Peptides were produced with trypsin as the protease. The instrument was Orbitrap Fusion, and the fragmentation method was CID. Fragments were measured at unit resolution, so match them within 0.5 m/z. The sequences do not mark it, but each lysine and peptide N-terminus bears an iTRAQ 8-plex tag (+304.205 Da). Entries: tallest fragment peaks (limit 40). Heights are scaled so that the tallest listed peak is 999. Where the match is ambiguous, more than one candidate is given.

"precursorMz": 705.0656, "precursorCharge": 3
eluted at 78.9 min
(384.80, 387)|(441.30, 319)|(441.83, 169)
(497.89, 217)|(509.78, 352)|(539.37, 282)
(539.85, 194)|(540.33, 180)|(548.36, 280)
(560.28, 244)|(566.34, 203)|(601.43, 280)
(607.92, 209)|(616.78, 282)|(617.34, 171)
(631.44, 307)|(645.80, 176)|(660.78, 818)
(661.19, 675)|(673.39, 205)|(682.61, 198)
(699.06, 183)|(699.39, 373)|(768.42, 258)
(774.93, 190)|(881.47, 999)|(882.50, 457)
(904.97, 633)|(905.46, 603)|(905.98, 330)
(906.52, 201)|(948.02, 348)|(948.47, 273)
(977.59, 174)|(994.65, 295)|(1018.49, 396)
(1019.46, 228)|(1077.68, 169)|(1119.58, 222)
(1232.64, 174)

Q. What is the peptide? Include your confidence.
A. NLVHIITHGEEKD - secure

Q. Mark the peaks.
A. [(881.47, "y5"), (660.78, "b12+++"), (882.50, "y5 isotope"), (1018.49, "y6"), (384.80, "b4++"), (699.39, "precursor-H2O+++"), (509.78, "y6++"), (441.30, "b5++ or y5++"), (631.44, "b3"), (994.65, "b6"), (539.37, "b7-H2O++"), (616.78, "y8++ or b8++"), (548.36, "b7++ or y2-H2O"), (768.42, "b4"), (560.28, "y7++"), (1019.46, "y6 isotope"), (1119.58, "y7"), (497.89, "b6++"), (607.92, "b8-H2O++ or y8-H2O++"), (673.39, "y9++"), (566.34, "y2"), (774.93, "b11++"), (645.80, "b9++"), (977.59, "b6-NH3"), (1232.64, "y8"), (1077.68, "b7-H2O")]

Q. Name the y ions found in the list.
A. y2, y5, y6, y7, y8 and y9.

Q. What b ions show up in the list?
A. b3, b4, b6, b9, b11 and b12.

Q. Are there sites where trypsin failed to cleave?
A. Yes, 1: after K12.